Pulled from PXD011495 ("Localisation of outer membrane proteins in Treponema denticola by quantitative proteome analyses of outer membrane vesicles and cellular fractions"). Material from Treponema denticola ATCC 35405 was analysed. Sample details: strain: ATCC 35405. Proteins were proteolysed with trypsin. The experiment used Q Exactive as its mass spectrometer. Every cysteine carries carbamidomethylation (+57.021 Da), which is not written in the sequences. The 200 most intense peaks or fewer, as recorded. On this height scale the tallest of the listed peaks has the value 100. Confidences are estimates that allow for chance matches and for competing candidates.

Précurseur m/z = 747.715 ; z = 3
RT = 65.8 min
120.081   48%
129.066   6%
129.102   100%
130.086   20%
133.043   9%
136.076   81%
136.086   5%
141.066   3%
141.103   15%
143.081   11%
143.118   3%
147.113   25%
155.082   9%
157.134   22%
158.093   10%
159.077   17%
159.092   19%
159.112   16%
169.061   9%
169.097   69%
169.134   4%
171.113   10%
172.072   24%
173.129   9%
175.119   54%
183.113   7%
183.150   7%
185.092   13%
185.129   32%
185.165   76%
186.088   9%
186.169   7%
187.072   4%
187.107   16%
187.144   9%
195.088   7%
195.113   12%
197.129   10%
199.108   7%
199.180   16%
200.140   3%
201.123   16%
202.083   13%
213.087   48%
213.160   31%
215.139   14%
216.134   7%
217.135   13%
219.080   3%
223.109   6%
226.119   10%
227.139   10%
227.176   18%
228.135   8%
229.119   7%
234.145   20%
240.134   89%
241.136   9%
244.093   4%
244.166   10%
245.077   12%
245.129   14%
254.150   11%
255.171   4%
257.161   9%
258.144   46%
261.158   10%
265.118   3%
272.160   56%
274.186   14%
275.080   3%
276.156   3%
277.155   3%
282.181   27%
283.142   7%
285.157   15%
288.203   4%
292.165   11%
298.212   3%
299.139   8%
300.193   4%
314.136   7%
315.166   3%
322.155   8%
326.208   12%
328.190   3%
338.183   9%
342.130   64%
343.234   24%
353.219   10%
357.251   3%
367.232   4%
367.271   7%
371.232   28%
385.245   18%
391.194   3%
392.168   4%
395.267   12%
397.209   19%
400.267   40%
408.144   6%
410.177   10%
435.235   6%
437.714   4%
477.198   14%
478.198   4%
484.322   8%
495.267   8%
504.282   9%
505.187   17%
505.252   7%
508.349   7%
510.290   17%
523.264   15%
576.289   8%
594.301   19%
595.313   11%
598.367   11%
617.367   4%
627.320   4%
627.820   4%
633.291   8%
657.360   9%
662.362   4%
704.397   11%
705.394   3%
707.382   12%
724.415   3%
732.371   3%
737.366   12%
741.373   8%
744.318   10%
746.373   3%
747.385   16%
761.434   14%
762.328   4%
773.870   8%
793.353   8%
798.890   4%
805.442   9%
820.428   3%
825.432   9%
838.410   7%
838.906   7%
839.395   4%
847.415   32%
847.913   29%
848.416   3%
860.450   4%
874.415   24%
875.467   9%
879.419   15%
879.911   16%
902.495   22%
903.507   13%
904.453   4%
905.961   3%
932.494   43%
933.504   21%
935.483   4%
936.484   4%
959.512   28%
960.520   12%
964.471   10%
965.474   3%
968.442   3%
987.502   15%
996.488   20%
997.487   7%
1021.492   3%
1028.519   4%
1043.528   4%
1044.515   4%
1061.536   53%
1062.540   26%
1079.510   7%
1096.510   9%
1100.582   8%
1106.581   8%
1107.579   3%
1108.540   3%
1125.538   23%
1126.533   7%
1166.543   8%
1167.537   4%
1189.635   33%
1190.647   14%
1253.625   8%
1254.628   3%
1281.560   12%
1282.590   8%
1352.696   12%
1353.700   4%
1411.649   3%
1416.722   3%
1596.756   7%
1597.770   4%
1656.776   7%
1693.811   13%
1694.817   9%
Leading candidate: VSALLPDEYKEGNYNIIM(+15.99)R
Match probability: 0.99
Also possible: none in contention
Molecular formula: C99H157N25O32S | Theoretical neutral mass: 2240.1147 Da | Bond coverage: 14 of 18 | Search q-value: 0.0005 | Organism: Treponema denticola | Measured neutral mass: 2240.123 Da
Peak annotations: 175.119 [y1], 322.155 [y2], 435.235 [y3], 662.362 [y5], 996.488 [y8], 1125.538 [y9], 1253.625 [y10], 627.320 [y10 2+], 879.419 [y14 2+], 187.107 [b2], 258.144 [b3], 371.232 [b4], 484.322 [b5], 825.432 [b8], 1416.722 [b13], 1693.811 [b15], 847.415 [b15 2+], 158.093 [y1-NH3], 598.367 [y5-CH4SO], 761.434 [y6-CH4SO], 932.494 [y8-CH4SO], 1061.536 [y9-CH4SO], 1189.635 [y10-CH4SO], 1352.696 [y11-CH4SO], 169.097 [b2-H2O], 240.134 [b3-H2O], 353.219 [b4-H2O], 838.410 [b15-H2O 2+], 159.112 [a2], 343.234 [a4], 254.150 [internal SAL-H2O], 272.160 [internal SAL], 298.212 [internal ALL], 315.166 [internal KEG], 342.130 [internal PDE], 385.245 [internal SALL], 395.267 [internal ALLP], 408.144 [internal DEY], 504.282 [internal YNII], 633.291 [internal PDEYK], 762.328 [internal PDEYKE], 136.076 [imm(Y)], 241.136 [b3-H2O iso1], 627.820 [y10 2+ iso1], 838.906 [b15-H2O 2+ iso1], 847.913 [b15 2+ iso1], 848.416 [b15 2+ iso2], 933.504 [y8-CH4SO iso1], 997.487 [y8 iso1], 1062.540 [y9-CH4SO iso1], 1126.533 [y9 iso1], 1190.647 [y10-CH4SO iso1], 1254.628 [y10 iso1], 1353.700 [y11-CH4SO iso1], 1694.817 [b15 iso1]